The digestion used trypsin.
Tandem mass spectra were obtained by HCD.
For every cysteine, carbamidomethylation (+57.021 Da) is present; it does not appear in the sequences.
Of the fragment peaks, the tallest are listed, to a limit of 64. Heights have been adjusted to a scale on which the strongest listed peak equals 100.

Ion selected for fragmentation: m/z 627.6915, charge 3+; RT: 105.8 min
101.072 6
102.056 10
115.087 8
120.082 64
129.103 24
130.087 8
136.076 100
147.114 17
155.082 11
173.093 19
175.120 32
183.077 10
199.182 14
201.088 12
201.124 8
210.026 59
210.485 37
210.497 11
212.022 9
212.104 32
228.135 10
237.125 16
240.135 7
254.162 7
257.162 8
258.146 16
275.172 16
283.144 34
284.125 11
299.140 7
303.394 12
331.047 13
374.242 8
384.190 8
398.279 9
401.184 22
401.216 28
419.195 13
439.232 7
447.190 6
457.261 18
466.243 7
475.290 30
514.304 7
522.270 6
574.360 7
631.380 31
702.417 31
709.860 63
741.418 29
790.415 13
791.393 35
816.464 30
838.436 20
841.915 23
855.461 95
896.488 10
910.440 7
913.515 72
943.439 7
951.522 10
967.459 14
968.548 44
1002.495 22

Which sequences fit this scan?
KGLVDDLNLPNAGVTVQK (0.99)

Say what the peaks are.
101.072 = Imm-Q; 129.103 = y1-H2O; 130.087 = y1-NH3; 147.114 = y1; 228.135 = AGV internal; 257.162 = y2-H2O; 258.146 = y2-NH3; 275.172 = y2; 283.144 = PNA internal; 374.242 = y3; 398.279 = b4; 439.232 = NLPN internal; 457.261 = y9++; 475.290 = y4; 574.360 = y5; 631.380 = y6; 702.417 = y7; 741.418 = b7; 816.464 = y8; 838.436 = b8-NH3; 855.461 = b8; 896.488 = y9-NH3; 913.515 = y9; 951.522 = b9-NH3; 968.548 = b9
Probable co-eluting peptide: EATYYPRPDEFLPER (3+, m/z 628.31): 175.120 = y1; 201.088 = b2; 401.216 = y3; 514.304 = y4; 790.415 = y6; 1002.495 = y8